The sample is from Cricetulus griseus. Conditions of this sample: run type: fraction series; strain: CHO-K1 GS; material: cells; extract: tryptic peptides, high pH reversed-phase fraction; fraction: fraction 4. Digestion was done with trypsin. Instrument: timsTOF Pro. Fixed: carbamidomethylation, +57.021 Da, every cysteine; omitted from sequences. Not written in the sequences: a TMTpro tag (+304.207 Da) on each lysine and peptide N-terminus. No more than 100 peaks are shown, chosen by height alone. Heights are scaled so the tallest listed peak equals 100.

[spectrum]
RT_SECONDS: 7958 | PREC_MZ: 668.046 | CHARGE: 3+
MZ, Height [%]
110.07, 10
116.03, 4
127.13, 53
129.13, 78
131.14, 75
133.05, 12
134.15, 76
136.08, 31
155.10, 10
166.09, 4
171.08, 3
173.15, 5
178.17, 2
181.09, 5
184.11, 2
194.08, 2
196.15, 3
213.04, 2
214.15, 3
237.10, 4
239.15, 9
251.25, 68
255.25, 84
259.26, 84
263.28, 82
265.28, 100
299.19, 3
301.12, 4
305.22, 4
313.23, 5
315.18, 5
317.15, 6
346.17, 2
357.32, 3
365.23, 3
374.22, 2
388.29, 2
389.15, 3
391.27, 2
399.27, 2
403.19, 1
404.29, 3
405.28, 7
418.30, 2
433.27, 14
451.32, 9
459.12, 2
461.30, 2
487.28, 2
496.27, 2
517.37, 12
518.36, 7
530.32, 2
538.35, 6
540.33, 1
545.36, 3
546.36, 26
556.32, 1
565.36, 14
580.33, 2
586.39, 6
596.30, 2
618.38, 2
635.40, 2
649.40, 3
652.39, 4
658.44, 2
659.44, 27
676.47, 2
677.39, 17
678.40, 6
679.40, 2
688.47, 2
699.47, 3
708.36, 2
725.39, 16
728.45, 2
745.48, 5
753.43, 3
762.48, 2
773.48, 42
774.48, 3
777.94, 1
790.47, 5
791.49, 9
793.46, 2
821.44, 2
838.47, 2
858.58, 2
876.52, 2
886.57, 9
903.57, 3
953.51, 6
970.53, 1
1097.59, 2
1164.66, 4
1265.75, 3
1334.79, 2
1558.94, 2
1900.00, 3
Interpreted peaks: {"451.32": "y1", "565.36": "y2", "725.39": "y3", "838.47": "y4", "953.51": "y5", "433.27": "b1", "546.36": "b2", "659.44": "b3", "773.48": "b4", "886.57": "b5", "1164.66": "b7", "708.36": "y3-17", "821.44": "y4-17", "405.28": "a1", "518.36": "a2", "745.48": "a4", "858.58": "a5", "389.15": "internal-DLC", "136.08": "immonium Y", "305.22": "cleaved tag", "127.13": "reporter ion", "129.13": "reporter ion", "131.14": "reporter ion", "134.15": "reporter ion", "774.48": "b4 iso1"}
Matches:
1. QILNIYDLCNK - very high, 99%
PTMs: only the fixed ones
Monoisotopic mass: 2001.1214 Da
Share of listed intensity explained: 44%
Bonds covered: 10 of 10
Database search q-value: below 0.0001
Residues whose order the peaks leave open: none